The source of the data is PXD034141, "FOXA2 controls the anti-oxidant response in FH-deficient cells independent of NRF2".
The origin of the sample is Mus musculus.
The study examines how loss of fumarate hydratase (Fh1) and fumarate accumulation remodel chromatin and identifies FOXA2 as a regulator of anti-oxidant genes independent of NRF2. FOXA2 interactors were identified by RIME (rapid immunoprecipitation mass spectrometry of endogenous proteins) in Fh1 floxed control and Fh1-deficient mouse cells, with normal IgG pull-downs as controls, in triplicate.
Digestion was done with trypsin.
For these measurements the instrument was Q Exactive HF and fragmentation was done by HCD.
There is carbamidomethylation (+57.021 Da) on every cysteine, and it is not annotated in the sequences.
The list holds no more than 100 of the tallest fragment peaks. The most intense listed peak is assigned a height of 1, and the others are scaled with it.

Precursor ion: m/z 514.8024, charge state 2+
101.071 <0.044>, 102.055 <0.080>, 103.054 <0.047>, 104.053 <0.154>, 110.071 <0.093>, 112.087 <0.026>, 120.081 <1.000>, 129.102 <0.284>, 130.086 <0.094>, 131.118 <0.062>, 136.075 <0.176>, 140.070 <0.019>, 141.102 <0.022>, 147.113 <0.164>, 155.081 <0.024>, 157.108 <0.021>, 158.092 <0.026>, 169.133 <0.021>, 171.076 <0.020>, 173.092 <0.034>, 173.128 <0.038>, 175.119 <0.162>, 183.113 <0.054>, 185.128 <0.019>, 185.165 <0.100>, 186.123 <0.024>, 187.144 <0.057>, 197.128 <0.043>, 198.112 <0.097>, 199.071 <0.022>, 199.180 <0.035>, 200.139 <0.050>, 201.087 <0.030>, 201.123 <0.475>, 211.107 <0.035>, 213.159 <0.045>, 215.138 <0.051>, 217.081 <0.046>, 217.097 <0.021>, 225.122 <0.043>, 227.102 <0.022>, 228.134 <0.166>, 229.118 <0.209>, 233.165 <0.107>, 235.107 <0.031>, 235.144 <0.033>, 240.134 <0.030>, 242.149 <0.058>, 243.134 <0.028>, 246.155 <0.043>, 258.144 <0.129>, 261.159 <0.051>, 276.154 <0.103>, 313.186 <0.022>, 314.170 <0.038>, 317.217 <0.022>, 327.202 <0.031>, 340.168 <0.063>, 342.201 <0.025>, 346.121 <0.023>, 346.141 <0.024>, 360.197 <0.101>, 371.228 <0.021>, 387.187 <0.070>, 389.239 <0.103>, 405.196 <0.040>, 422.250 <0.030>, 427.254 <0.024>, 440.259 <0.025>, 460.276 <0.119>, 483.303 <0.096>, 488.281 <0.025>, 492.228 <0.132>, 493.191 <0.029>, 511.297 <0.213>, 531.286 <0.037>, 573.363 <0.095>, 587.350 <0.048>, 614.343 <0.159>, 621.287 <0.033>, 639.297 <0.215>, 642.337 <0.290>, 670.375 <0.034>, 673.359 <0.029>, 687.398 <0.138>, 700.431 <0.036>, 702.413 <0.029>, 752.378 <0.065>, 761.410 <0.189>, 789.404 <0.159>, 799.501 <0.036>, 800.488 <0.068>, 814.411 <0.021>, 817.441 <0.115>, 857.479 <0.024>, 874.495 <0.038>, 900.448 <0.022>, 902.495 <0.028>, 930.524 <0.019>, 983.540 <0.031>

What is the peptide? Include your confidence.
  DLINLAK(+114.03)K: 90%

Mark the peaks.
129.102 [y1-H2O]; 130.086 [y1-NH3]; 147.113 [y1]; 201.123 [a2]; 211.107 [b2-H2O]; 229.118 [b2]; 342.201 [b3]; 371.228 [y2-H2O]; 389.239 [y2]; 460.276 [y3]; 573.363 [y4]; 670.375 [y5-NH3]; 687.398 [y5]; 800.488 [y6]

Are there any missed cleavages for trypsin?
The peptide contains none.